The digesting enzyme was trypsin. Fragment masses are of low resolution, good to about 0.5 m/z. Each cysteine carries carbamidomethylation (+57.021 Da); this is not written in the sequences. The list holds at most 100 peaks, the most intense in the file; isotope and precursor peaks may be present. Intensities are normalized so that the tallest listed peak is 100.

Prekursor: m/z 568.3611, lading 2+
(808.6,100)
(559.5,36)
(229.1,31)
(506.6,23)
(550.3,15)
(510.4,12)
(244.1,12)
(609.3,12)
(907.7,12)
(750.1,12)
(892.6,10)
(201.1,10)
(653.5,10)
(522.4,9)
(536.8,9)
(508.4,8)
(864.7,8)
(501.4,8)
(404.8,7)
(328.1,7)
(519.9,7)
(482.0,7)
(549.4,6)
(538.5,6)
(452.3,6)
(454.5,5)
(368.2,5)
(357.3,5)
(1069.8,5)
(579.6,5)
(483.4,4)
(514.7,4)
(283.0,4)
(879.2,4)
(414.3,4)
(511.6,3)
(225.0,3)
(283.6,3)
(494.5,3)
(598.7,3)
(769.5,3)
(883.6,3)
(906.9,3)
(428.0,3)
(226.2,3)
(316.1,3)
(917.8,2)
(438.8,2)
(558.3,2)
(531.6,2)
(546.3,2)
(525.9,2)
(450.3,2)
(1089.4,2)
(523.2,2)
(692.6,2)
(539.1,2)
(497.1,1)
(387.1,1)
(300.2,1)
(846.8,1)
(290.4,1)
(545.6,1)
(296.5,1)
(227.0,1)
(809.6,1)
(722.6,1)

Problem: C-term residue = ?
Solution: Lysine, symbol K.

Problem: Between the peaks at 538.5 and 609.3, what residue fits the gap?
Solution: A difference of 70.8 is observed; it matches alanine (A), residue mass 71.0.

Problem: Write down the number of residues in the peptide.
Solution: Residues: 11.

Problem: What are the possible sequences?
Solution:
#1 DIVPLALGIPK: 99%

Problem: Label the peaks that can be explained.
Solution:
ion	m/z
a2	201.1
b2	229.1
y2	244.1
b3	328.1
y3	357.3
y8(2+)	404.8
y4	414.3
y9(2+)	454.5
y5-17 or a5	510.4
b5	538.5
parent-18(2+)	559.5
b6	609.3
y8	808.6
y8 M+1	809.6
b9	892.6
y9	907.7

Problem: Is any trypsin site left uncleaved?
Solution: Zero.

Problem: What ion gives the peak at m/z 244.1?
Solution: The identity of the m/z 244.1 peak is y2: the last 2 residues (PK), charge 1+.

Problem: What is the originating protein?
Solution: ATP-citrate synthase (M408DRAFT_13686, A0A0C3BPI3), residues 462 to 472.